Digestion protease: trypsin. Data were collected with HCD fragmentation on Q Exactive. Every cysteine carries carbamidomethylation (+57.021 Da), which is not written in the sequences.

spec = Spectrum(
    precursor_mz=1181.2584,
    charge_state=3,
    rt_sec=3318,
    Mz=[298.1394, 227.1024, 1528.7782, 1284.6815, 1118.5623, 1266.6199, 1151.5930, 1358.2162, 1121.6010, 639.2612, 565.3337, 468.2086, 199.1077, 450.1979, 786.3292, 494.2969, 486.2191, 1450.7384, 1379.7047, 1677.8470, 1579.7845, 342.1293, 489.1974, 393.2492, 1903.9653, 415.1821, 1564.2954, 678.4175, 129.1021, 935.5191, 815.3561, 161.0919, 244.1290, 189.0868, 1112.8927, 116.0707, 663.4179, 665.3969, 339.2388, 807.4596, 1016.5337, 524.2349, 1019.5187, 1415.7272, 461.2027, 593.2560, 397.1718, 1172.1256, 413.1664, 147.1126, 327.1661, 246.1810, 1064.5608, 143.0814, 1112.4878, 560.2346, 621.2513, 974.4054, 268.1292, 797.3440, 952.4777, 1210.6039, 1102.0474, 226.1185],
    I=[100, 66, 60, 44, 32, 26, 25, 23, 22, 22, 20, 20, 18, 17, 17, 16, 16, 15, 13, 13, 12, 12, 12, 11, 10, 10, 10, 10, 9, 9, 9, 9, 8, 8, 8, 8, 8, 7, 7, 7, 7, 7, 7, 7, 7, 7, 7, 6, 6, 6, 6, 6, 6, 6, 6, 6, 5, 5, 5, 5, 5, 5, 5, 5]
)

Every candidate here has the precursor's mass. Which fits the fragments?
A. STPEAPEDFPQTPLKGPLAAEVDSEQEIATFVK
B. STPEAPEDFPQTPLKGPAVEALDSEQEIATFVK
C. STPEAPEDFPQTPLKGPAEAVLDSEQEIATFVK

B
b and y ions matched: 25 for A, 28 for B and 26 for C.

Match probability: 0.99
Matched peaks: 129.1021 -> y1-H2O; 147.1126 -> y1; 161.0919 -> a2; 189.0868 -> b2; 199.1077 -> int(TP); 226.1185 -> int(PQ); 227.1024 -> int(PE); 246.1810 -> y2; 268.1292 -> b3-H2O; 298.1394 -> int(PEA); 327.1661 -> int(PQT); 339.2388 -> int(PLK); 342.1293 -> int(PED); 393.2492 -> y3; 397.1718 -> b4-H2O; 413.1664 -> int(APED); 415.1821 -> b4; 468.2086 -> b5-H2O; 486.2191 -> b5; 489.1974 -> int(PEDF); 494.2969 -> y4; 524.2349 -> int(PEAPE); 565.3337 -> y5; 639.2612 -> int(PEAPED); 665.3969 -> int(PQTPLK); 678.4175 -> y6; 807.4596 -> y7; 935.5191 -> y8; 952.4777 -> y18++; 974.4054 -> b9; 1016.5337 -> y19++; 1064.5608 -> y9; 1118.5623 -> y31+++; 1121.6010 -> y21++; 1151.5930 -> y10; 1172.1256 -> y22++; 1266.6199 -> y11; 1284.6815 -> y24++; 1358.2162 -> y25++; 1379.7047 -> y12; 1415.7272 -> y26++; 1450.7384 -> y13; 1528.7782 -> y28++; 1564.2954 -> y29++; 1579.7845 -> y14; 1903.9653 -> y18